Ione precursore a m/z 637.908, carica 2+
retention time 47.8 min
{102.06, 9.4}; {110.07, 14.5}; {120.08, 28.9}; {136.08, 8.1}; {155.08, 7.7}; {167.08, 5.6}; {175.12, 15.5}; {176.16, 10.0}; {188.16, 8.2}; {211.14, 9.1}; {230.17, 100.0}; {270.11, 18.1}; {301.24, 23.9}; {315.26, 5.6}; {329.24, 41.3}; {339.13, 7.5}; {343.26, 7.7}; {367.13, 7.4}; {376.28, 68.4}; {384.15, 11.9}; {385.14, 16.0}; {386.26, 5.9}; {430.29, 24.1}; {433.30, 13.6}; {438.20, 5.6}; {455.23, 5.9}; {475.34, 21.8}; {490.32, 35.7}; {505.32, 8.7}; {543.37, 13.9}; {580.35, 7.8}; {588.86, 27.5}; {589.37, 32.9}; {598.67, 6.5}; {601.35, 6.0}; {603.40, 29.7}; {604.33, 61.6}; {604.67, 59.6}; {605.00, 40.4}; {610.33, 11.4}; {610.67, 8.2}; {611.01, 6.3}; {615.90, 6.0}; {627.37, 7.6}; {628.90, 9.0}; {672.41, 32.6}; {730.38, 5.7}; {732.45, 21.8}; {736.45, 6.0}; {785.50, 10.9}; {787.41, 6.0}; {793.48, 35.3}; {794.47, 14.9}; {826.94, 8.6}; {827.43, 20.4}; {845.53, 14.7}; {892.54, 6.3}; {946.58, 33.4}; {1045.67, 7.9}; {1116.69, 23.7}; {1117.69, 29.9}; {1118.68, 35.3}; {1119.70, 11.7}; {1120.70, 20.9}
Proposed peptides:
1. (+229.16)-VTLELGGK(+229.16) - fairly confident, 95%
Chemical formula: C52[13C]8H105N11[15N]2O16 | Share of listed intensity explained: 39% | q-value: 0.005 | Observed mass: 1273.801 Da | Order not fixed by the main ion series: none
Fragment assignments: 376.28 = y1 +K(+229.16), 433.30 = y2 +G, 490.32 = y3 +G, 603.40 = y4 +L, 732.45 = y5 +E, 845.53 = y6 +L, 946.58 = y7 +T, 329.24 = b1 +(+229.16)-V, 430.29 = b2 +T, 543.37 = b3 +L, 672.41 = b4 +E, 785.50 = b5 +L, 301.24 = a1, 628.90 = parent-H2O++, 102.06 = Imm-E, 230.17 = intact tag

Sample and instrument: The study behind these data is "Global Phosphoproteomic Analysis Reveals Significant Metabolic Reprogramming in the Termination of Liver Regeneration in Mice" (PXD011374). Sample species: Mus musculus. Conditions of this sample: material: liver; extract: phosphopeptides (IMAC enrichment). Digestion was done with trypsin. Mass spectrometer Q Exactive Plus, fragmentation HCD.